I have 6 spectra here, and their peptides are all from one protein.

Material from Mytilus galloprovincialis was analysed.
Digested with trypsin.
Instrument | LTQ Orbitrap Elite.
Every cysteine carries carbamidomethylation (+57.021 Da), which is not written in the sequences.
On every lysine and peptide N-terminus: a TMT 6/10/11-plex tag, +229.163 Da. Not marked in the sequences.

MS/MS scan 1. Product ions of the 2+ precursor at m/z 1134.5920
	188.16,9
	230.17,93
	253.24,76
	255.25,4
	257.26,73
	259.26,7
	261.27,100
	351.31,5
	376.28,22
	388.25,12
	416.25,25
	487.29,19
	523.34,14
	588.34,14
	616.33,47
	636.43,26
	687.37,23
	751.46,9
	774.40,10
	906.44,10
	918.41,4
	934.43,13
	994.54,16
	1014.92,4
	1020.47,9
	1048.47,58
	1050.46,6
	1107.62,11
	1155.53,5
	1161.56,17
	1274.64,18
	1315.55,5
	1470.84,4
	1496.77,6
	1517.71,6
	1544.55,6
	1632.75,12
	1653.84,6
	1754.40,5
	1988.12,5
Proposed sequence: WAEASCNIINEDLFK, secure, 99%
Peaks accounted for: y1 (376.28), y2 (523.34), y3 (636.43), y4 (751.46), y6 (994.54), y7 (1107.62), b1 (416.25), b2 (487.29), b3 (616.33), b4 (687.37), b5 (774.40), b6 (934.43), b7 (1048.47), b8 (1161.56), b9 (1274.64), b11 (1517.71), b12 (1632.75), a1 (388.25), a3 (588.34), a6 (906.44), a7 (1020.47), cleaved tag (230.17)

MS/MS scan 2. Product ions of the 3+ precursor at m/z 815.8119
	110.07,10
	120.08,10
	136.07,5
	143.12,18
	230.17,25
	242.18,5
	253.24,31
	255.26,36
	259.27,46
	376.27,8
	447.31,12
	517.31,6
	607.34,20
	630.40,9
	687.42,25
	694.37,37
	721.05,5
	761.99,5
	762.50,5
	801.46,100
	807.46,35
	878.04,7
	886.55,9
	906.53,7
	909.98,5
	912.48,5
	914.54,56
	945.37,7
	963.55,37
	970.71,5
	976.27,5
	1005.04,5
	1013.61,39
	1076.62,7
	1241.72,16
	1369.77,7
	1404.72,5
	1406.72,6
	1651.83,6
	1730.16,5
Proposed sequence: TVSLGNIVLDQIGVLSCAK, secure, 99%
Peaks accounted for: y1 (376.27), y2 (447.31), y3 (607.34), y4 (694.37), y5 (807.46), y6 (906.53), y7 (963.55), y8 (1076.62), b3 (517.31), b4 (630.40), b5 (687.42), b6 (801.46), b7 (914.54), b8 (1013.61), b10 (1241.72), b11 (1369.77), a7 (886.55), cleaved tag (230.17)

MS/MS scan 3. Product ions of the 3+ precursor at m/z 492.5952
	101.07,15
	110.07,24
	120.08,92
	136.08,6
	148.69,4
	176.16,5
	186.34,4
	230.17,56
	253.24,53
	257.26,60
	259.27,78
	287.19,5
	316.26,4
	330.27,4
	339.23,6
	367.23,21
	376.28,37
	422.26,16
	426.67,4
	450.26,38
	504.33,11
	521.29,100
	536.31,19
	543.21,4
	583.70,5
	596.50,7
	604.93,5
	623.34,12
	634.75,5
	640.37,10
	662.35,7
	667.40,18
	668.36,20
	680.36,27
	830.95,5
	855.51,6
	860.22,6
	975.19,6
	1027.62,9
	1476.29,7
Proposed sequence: GYAFQGSCK, secure, 99%
Peaks accounted for: y1 (376.28), y2 (536.31), y3 (623.34), y4 (680.36), b1 (287.19), b2 (450.26), b3 (521.29), b4 (668.36), y4-H2O (662.35), a2 (422.26), a4 (640.37), imm Q (101.07), imm F (120.08), imm Y (136.08), cleaved tag (230.17)

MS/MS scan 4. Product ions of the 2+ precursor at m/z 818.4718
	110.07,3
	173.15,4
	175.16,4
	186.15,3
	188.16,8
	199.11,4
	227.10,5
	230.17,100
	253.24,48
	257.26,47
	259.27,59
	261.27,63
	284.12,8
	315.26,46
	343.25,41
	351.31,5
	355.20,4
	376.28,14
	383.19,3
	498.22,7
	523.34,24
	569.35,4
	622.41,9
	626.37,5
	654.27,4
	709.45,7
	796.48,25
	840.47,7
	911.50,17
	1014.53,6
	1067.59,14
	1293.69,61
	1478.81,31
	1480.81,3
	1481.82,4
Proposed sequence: LPEGVDSSVFK, secure, 99%
Peaks accounted for: y1 (376.28), y2 (523.34), y3 (622.41), y4 (709.45), y5 (796.48), y6 (911.50), y8 (1067.59), y10 (1293.69), b1 (343.25), b3 (569.35), b4 (626.37), b6 (840.47), b8 (1014.53), a1 (315.26), int PE-CO (199.11), int PE (227.10), int PEG (284.12), int PEGV (383.19), int PEGVD (498.22), cleaved tag (230.17)

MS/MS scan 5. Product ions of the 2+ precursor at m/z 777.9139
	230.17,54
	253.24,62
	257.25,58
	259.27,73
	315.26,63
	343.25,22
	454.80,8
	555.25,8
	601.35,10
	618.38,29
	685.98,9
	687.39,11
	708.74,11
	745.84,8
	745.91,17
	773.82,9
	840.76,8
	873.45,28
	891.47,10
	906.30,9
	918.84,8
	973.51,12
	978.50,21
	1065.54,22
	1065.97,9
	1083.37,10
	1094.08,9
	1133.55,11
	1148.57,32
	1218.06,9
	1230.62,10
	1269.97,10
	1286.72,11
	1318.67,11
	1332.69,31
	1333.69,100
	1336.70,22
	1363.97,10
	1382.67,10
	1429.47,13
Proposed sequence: IM[Oxidation]SSSADQNK, secure, 99%
Peaks accounted for: y3 (618.38), y6 (891.47), y7 (978.50), y8 (1065.54), b1 (343.25), y3-NH3 (601.35), y9-CH4SO (1148.57), b5-CH4SO (687.39), b7-CH4SO (873.45), a1 (315.26), p-CH4SO++ (745.91), cleaved tag (230.17)

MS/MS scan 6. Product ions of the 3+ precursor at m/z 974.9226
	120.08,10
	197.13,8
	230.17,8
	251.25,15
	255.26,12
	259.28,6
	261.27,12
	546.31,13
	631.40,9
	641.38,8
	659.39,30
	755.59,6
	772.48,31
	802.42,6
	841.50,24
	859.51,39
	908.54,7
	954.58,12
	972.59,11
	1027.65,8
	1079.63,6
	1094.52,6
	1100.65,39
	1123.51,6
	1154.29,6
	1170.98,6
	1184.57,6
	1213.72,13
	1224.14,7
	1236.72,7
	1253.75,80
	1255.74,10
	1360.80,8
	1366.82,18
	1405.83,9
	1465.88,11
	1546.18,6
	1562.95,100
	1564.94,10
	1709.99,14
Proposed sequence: TTNIISIQLFPVIPEGKPVELR, secure, 99%
Peaks accounted for: y7 (1027.65), y9 (1253.75), y10 (1366.82), y11 (1465.88), y12 (1562.95), y13 (1709.99), b3 (546.31), b4 (659.39), b5 (772.48), b6 (859.51), b7 (972.59), b8 (1100.65), b9 (1213.72), b10 (1360.80), y9-NH3 (1236.72), b4-H2O (641.38), b6-H2O (841.50), b7-H2O (954.58), a4 (631.40), int PV (197.13), imm F (120.08), cleaved tag (230.17)

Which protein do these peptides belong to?
SCO-spondin (MGAL_10B040589, A0A8B6DPQ0).